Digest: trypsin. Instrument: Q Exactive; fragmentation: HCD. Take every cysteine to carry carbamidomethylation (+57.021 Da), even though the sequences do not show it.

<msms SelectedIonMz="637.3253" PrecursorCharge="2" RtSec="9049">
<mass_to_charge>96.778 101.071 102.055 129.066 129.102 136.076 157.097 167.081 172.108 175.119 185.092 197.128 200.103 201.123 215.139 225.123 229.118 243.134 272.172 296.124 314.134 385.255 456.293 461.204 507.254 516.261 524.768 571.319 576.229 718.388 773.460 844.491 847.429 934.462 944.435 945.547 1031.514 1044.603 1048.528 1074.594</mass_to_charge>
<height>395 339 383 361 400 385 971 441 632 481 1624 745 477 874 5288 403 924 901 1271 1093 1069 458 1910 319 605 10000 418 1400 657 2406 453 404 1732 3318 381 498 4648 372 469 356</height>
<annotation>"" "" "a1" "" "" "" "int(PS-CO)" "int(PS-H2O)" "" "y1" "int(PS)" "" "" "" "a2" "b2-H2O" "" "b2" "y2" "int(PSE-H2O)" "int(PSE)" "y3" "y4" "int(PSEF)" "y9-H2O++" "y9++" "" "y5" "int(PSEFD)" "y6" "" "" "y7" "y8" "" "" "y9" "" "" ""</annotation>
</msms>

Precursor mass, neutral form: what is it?
Taking the proton mass 1.00728 off the m/z and then multiplying by 2 gives 1272.636 Da.

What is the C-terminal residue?
Arginine, symbol R.

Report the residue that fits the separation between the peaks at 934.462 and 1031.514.
A residue mass of 97.053, that of proline (P), matches the observed gap of 97.052.

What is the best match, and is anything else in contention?
EIPSEFDALPR 99%

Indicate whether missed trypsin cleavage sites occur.
The peptide contains none.